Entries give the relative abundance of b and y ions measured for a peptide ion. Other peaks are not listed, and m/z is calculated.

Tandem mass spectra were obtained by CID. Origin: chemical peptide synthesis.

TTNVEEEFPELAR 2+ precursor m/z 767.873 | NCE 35
585.336, 100 y5; 1119.532, 76 y9;
732.404, 59 y6; 990.489, 48 y8;
861.446, 32 y7; 950.410, 32 b8;
803.342, 17 b7; 666.825, 17 y11²⁺;
416.214, 15 b4; 1218.600, 11 y10;
545.257, 10 b5; 674.299, 9 b6;
1289.590, 7 b11; 1332.643, 7 y11;
1360.627, 6 b12; 317.146, 5 b3;
359.240, 4 y3; 488.283, 4 y4;
246.156, 4 y2; 1176.505, 3 b10;
1047.463, 2 b9; 717.349, 1 y12²⁺;
560.269, 1 y9²⁺; 609.804, 1 y10²⁺;
431.227, 1 y7²⁺

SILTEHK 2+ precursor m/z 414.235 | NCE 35
627.346, 100 y5; 514.262, 42 y4;
201.123, 40 b2; 314.177, 31 y5²⁺;
314.207, 31 b3; 284.172, 8 y2;
370.719, 6 y6²⁺; 681.357, 6 b6;
147.113, 2 y1; 544.298, 1 b5;
740.430, 1 y6; 257.635, 1 y4²⁺;
341.182, 1 b6²⁺; 415.255, 1 b4;
413.214, 1 y3

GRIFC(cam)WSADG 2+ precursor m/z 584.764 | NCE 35
547.248, 100 b9²⁺; 978.461, 53 b8;
820.392, 44 b6; 634.313, 27 b5;
489.734, 25 b8²⁺; 907.424, 24 b7;
535.215, 21 y5; 474.282, 20 b4;
191.066, 17 y2; 349.135, 17 y4;
454.216, 13 b7²⁺; 695.245, 12 y6;
556.253, 8 y9²⁺; 262.103, 6 y3;
327.214, 4 b3; 842.314, 3 y7;
955.398, 2 y8; 410.700, 2 b6²⁺;
214.130, 2 b2; 1093.488, 1 b9

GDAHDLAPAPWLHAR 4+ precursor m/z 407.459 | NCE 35
474.264, 100 y8²⁺; 316.512, 48 y8³⁺;
340.654, 31 b7²⁺; 680.300, 9 b7;
390.219, 8 y6²⁺; 389.180, 3 b8²⁺;
425.738, 2 y7²⁺; 424.698, 2 b9²⁺;
509.783, 2 y9²⁺; 341.693, 1 y5²⁺;
173.056, 1 b2; 609.263, 1 b6;
779.431, 1 y6; 682.378, 1 y5;
340.191, 1 y9³⁺; 305.135, 1 b6²⁺;
381.152, 1 b4; 496.179, 1 b5;
496.299, 1 y4; 284.161, 1 y7³⁺;
383.215, 1 y3; 244.093, 1 b3;
523.936, 1 y14³⁺; 566.265, 1 b11²⁺;
566.325, 1 y10²⁺; 461.914, 1 y12³⁺;
175.119, 1 y1; 246.156, 1 y2;
248.593, 1 b5²⁺; 248.653, 1 y4²⁺;
461.226, 1 b13³⁺; 848.390, 1 b9;
128.410, 1 y3³⁺; 191.079, 1 b4²⁺

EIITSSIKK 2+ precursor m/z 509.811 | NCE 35
776.488, 100 y7; 663.404, 86 y6;
562.356, 32 y5; 243.134, 31 b2;
388.747, 24 y7²⁺; 445.289, 15 y8²⁺;
475.324, 11 y4; 356.218, 7 b3;
457.266, 5 b4; 275.208, 5 y2;
872.509, 5 b8; 147.113, 3 y1;
332.205, 3 y6²⁺; 544.298, 2 b5;
744.414, 2 b7; 631.330, 1 b6;
889.572, 1 y8

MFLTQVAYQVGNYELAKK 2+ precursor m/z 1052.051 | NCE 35
1383.727, 100 y12; 922.499, 70 y8;
1312.690, 68 y11; 1021.568, 52 y9;
1482.795, 37 y13; 1149.626, 34 y10;
1181.602, 19 b10; 856.454, 17 y15²⁺;
912.996, 16 y16²⁺; 865.478, 11 y7;
1610.854, 10 y14; 954.475, 10 b8;
720.375, 9 b6; 791.412, 9 b7;
1082.534, 9 b9; 751.435, 7 y6;
986.531, 6 y17²⁺; 459.329, 6 y4;
1711.901, 6 y15; 805.930, 5 y14²⁺;
1515.730, 5 b13; 1644.773, 4 b14;
588.372, 4 y5; 1828.894, 4 b16;
621.307, 4 b5; 1757.857, 4 b15;
1238.624, 4 b11; 392.200, 4 b3;
692.367, 3 y12²⁺; 493.248, 3 b4;
346.245, 2 y3; 1352.667, 2 b12;
741.901, 2 y13²⁺; 1824.985, 1 y16;
1956.989, 1 b17; 575.317, 1 y10²⁺;
511.287, 1 y9²⁺; 1972.054, 1 y17

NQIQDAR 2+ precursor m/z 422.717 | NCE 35
602.326, 100 y5; 489.242, 53 y4;
243.109, 49 b2; 246.156, 36 y2;
356.193, 32 b3; 599.278, 29 b5;
670.315, 17 b6; 175.119, 14 y1;
361.183, 13 y3; 365.696, 10 y6²⁺;
730.384, 5 y6; 484.251, 3 b4;
245.124, 1 y4²⁺; 301.666, 1 y5²⁺

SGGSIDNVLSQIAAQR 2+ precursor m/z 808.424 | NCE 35
886.510, 100 y8; 773.426, 84 y7;
445.252, 63 y4; 374.215, 55 y3;
1242.632, 37 b13; 558.336, 35 y5;
1171.595, 32 b12; 1214.649, 31 y11;
730.337, 31 b8; 686.394, 30 y6;
1099.622, 21 y10; 843.421, 17 b9;
303.178, 14 y2; 985.579, 13 y9;
1313.670, 13 b14; 1441.728, 13 b15;
1058.511, 10 b11; 517.225, 8 b6;
930.453, 6 b10; 736.397, 5 y14²⁺;
402.198, 3 b5; 664.370, 3 y12²⁺;
631.268, 3 b7; 1327.733, 3 y12;
550.315, 1 y10²⁺; 289.114, 1 b4;
707.886, 1 y13²⁺; 607.828, 1 y11²⁺;
493.293, 1 y9²⁺; 1471.786, 1 y14;
1414.765, 1 y13

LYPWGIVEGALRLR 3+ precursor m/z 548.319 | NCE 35
683.901, 100 y12²⁺; 277.155, 9 b2;
635.375, 1 y11²⁺; 542.335, 1 y10²⁺;
765.433, 1 y13²⁺; 374.207, 1 b3;
513.825, 1 y9²⁺; 343.227, 1 y6²⁺;
407.748, 1 y7²⁺; 617.308, 1 b5;
279.198, 1 y4²⁺; 560.287, 1 b4;
175.119, 1 y1; 444.304, 1 y3;
730.392, 1 b6; 678.377, 1 b12²⁺;
222.656, 1 y3²⁺; 557.388, 1 y4;
314.716, 1 y5²⁺; 829.461, 1 b7;
1026.642, 1 y9

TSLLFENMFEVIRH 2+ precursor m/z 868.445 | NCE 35
1174.567, 100 y9; 1045.525, 79 y8;
1321.636, 67 y10; 800.441, 66 y6;
1580.814, 61 b13; 717.864, 43 y11²⁺;
931.482, 41 y7; 774.406, 41 y12²⁺;
661.322, 39 y10²⁺; 653.373, 38 y5;
312.178, 38 y2; 790.911, 29 b13²⁺;
524.330, 29 y4; 805.409, 23 b7;
425.262, 23 y3; 1424.713, 16 b12;
1434.720, 15 y11; 1212.561, 13 b10;
1083.518, 12 b9; 562.324, 11 b5;
1311.629, 11 b11; 936.450, 10 b8;
691.366, 9 b6; 302.171, 9 b3;
415.255, 7 b4; 523.266, 4 y8²⁺;
1547.804, 4 y12

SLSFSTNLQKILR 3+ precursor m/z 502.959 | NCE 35
653.878, 100 y11²⁺; 610.338, 11 b11²⁺;
610.362, 11 y10²⁺; 536.827, 11 y9²⁺;
201.123, 11 b2; 201.147, 11 y3²⁺;
493.311, 5 y8²⁺; 288.155, 2 b3;
288.203, 2 y2; 401.287, 1 y3;
623.304, 1 b6; 435.224, 1 b4;
529.382, 1 y4; 442.787, 1 y7²⁺;
175.119, 1 y1; 522.256, 1 b5;
265.195, 1 y4²⁺; 385.766, 1 y6²⁺;
710.420, 1 y12²⁺; 329.224, 1 y5²⁺;
978.489, 1 b9; 770.525, 1 y6;
657.441, 1 y5; 850.430, 1 b8;
737.346, 1 b7

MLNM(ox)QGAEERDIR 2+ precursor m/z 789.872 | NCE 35
1291.541, 100 b11; 288.203, 96 y2;
688.374, 18 y5; 762.327, 10 b7;
559.331, 7 y4; 634.269, 3 b5;
891.370, 3 b8; 945.475, 3 y8;
403.230, 3 y3; 724.352, 3 y12²⁺;
1404.625, 3 b12; 506.210, 3 b4;
646.274, 2 b11²⁺; 1020.412, 2 b9;
473.241, 2 y8²⁺; 888.453, 2 y7;
1176.514, 2 b10; 444.730, 1 y7²⁺;
537.270, 1 y9²⁺; 817.416, 1 y6;
691.290, 1 b6; 359.175, 1 b3;
702.816, 1 b12²⁺; 245.132, 1 b2;
1073.533, 1 y9; 610.788, 1 y10²⁺;
409.212, 1 y6²⁺; 1220.569, 1 y10;
1334.612, 1 y11

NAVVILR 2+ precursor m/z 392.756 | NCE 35
500.355, 100 y4; 599.424, 66 y5;
285.156, 66 b3; 384.224, 30 b4;
401.287, 22 y3; 186.087, 22 b2;
288.203, 4 y2; 497.308, 2 b5;
300.216, 2 y5²⁺; 335.734, 2 y6²⁺;
610.392, 1 b6; 175.119, 1 y1;
670.461, 1 y6; 250.681, 1 y4²⁺

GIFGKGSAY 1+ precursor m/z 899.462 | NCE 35
718.388, 100 b8; 729.357, 43 y7;
647.351, 35 b7; 582.288, 28 y6;
560.319, 22 b6; 503.298, 17 b5;
525.267, 14 y5; 375.203, 9 b4;
318.181, 3 b3; 340.150, 1 y3;
842.441, 1 y8; 397.172, 1 y4;
253.118, 1 y2